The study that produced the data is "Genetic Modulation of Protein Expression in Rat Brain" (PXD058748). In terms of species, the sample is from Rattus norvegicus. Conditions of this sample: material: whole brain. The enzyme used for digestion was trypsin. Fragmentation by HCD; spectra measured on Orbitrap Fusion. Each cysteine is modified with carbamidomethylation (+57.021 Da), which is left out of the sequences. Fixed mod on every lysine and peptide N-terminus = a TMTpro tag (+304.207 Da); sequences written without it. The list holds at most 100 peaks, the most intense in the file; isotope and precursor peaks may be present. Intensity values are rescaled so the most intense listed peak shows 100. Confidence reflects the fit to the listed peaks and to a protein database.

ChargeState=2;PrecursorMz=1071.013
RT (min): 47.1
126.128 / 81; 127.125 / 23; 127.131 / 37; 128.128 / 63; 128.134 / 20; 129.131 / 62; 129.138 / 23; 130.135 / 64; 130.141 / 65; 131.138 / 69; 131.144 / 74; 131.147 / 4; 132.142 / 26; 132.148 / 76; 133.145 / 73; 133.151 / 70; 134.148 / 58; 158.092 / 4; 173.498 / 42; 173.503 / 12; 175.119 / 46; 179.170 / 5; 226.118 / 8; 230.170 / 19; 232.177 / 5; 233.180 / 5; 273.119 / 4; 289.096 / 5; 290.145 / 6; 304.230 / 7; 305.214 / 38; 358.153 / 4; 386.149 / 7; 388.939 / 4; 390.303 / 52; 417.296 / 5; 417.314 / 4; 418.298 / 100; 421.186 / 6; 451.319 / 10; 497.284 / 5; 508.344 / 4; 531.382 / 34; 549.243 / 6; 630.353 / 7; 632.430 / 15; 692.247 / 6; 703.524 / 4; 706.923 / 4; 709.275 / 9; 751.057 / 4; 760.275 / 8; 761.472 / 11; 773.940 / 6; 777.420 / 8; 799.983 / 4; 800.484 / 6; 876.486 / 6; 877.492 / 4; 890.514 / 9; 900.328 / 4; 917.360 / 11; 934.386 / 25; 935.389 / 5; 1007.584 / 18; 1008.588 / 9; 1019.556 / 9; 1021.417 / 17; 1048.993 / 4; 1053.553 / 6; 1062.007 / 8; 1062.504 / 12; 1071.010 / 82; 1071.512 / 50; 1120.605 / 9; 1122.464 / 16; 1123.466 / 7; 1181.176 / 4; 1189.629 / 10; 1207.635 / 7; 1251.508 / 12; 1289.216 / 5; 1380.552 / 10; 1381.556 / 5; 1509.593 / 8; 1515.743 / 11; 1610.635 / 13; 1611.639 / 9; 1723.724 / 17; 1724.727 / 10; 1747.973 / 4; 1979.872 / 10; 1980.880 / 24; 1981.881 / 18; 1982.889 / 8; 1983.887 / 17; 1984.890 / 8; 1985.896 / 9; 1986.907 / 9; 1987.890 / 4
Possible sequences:
1. ILTEEETSPQCQMDR (confidence 0.99)
Share of listed intensity explained: 82% | Protein match: NCK interacting protein with SH3 domain (Nckipsd, D3ZWX4) | Position in protein: 739-753 | Organism: Rattus norvegicus | Measured neutral mass: 2140.011 Da | Residues whose order the peaks leave open: P9-Q10
Peak identities: 418.298 -> b1, 1071.010 -> precursor++, 126.128 -> tag reporter, 132.148 -> tag reporter, 131.144 -> tag reporter, 133.145 -> tag reporter, 133.151 -> tag reporter, 131.138 -> tag reporter, 130.141 -> tag reporter, 130.135 -> tag reporter, 128.128 -> tag reporter, 129.131 -> tag reporter, 134.148 -> tag reporter, 390.303 -> a1, 1071.512 -> precursor++ 13C, 175.119 -> y1, 305.214 -> tag ion, 127.131 -> tag reporter, 531.382 -> b2, 132.142 -> tag reporter, 934.386 -> y7, 127.125 -> tag reporter, 129.138 -> tag reporter, 128.134 -> tag reporter, 1723.724 -> y14, 1021.417 -> y8, 1122.464 -> y9, 632.430 -> b3, 1610.635 -> y13, 1062.504 -> precursor-NH3++, 1251.508 -> y10, 917.360 -> y7-NH3, 761.472 -> b4, 1189.629 -> b8-H2O, 1380.552 -> y11, 1724.727 -> y14 13C, 709.275 -> y5, 1019.556 -> b6, 1611.639 -> y13 13C, 890.514 -> b5, 1120.605 -> b7, 1509.593 -> y12, 226.118 -> int(PQ), 760.275 -> int(PQCQMD), 1062.007 -> precursor-H2O++, 1207.635 -> b8, 386.149 -> int(PQC), 1123.466 -> y9 13C, 549.243 -> y4, 290.145 -> y2, 421.186 -> y3, 692.247 -> y5-NH3, 935.389 -> y7 13C, 289.096 -> int(QC), 1381.556 -> y11 13C, 158.092 -> y1-NH3, 131.147 -> tag reporter, 273.119 -> y2-NH3